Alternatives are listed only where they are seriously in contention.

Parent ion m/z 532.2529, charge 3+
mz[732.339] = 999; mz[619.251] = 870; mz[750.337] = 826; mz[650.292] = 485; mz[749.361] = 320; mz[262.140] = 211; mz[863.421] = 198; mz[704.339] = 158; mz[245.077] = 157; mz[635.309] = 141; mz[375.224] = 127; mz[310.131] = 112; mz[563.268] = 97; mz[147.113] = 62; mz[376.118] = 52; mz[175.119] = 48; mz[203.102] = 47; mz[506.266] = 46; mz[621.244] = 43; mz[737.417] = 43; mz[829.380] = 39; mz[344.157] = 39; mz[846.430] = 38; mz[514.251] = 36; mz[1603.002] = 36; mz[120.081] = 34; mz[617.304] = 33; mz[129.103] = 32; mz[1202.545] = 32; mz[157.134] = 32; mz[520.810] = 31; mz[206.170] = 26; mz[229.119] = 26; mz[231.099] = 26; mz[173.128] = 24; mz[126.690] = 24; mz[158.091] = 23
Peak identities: y1-H2O = 129.103; y1 = 147.113; int. DI = 229.119; int. ED = 245.077; y2 = 262.140; b5 2+ = 310.131; y3 = 375.224; int. DEM = 376.118; y4 = 506.266; y5-H2O = 617.304; b5 = 619.251; y5 = 635.309; a6 = 704.339; b6 = 732.339; y6 = 750.337; y7 = 863.421
Suggested sequence: MSREDILDEMIDK
Match confidence: very strong, 99%
Molecular formula: C65H111N17O25S2 | Matched intensity: 73% | Bonds covered: 8 of 12 | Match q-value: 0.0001 | Measured neutral mass: 1593.737 Da | Order taken from the database: M1-D5

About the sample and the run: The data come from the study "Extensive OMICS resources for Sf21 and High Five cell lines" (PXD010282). Organisms in this study: Spodoptera frugiperda and Trichoplusia ni. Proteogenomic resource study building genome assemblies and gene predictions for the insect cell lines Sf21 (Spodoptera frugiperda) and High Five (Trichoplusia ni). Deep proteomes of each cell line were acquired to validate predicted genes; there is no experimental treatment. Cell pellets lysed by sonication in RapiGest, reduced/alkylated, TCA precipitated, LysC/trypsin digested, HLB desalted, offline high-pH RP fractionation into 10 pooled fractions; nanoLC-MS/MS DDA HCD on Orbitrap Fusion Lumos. Enzymatic digestion was performed using trypsin. Fragments with a clear isotope pattern were recalculated as singly charged ions.